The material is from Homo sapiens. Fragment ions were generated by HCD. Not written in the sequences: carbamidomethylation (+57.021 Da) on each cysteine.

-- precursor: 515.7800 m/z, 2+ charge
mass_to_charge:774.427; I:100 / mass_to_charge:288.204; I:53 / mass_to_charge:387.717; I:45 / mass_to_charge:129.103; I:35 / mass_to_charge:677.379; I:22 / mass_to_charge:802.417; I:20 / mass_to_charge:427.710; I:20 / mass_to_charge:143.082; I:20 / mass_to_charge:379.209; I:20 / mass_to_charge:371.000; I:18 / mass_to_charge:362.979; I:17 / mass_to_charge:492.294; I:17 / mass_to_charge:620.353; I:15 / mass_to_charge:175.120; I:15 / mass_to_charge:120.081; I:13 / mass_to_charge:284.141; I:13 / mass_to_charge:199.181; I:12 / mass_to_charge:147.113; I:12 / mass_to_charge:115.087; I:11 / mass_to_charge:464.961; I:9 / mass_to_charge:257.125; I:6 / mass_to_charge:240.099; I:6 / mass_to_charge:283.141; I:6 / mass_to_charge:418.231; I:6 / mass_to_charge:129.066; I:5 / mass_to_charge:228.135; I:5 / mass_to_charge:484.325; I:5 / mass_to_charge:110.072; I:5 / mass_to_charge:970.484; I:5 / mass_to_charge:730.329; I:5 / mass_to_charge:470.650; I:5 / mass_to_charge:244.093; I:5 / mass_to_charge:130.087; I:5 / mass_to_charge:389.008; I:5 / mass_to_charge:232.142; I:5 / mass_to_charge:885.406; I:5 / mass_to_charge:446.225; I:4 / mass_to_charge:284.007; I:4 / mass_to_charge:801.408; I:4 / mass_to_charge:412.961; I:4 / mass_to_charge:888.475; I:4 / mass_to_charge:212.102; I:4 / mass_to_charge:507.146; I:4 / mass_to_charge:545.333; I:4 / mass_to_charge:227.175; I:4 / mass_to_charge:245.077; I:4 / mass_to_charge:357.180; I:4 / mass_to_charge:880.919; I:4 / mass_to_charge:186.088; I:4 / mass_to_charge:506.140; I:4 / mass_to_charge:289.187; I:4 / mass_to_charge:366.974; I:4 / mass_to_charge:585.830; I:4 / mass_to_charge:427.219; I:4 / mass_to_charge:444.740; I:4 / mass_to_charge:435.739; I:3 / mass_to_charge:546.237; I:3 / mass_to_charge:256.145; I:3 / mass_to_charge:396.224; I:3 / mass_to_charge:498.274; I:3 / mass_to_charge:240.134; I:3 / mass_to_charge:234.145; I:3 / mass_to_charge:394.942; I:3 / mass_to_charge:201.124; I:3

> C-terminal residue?
The residue is arginine (R).

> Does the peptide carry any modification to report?
No.

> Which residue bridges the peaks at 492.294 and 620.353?
They sit 128.059 apart, and that matches glutamine (Q) (residue mass 128.059).

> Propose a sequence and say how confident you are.
AANPGQLFGR
Posterior probability: 90%

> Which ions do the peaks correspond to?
{"a2": 115.09, "immonium F": 120.08, "b2": 143.08, "y1": 175.12, "internal AN": 186.09, "internal NP": 212.10, "y2": 232.14, "b3-NH3": 240.10, "b3": 257.13, "internal ANP": 283.14, "y3": 379.21, "y7 2+": 387.72, "internal PGQL": 396.22, "y8 2+": 444.74, "y4": 492.29, "y5": 620.35, "y6": 677.38, "y7": 774.43, "y8": 888.48}

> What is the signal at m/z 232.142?
It is y2 at m/z 232.142: the last 2 residues (GR), charge 1+.